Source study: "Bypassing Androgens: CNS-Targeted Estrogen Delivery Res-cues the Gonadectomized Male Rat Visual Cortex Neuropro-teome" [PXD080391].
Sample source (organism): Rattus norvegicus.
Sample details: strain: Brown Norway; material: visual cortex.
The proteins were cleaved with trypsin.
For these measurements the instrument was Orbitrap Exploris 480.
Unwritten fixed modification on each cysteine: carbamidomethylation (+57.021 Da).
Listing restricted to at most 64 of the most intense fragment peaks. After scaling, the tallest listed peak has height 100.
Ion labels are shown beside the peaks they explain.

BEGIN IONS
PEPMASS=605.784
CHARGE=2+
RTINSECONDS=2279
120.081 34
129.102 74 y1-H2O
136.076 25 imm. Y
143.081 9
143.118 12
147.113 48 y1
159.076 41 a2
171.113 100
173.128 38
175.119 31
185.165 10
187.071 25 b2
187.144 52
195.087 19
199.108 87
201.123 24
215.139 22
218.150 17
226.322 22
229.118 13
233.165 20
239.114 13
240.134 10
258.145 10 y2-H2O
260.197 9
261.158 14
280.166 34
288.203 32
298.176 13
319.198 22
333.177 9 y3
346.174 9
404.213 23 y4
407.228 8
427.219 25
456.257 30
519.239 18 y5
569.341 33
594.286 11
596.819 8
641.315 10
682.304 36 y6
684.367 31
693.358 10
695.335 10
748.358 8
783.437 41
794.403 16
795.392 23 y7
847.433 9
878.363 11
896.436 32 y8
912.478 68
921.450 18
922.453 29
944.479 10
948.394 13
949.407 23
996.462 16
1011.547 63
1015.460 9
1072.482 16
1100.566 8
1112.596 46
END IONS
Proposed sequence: DAQTLYDAGEK - secure
Mods: none; Chemical formula: C51H79N13O21; Calculated monoisotopic mass: 1209.5513 Da; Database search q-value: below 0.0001; Source protein: Annexin A3 (Anxa3, P14669); Taxon: Rattus norvegicus; Precursor neutral mass: 1209.553 Da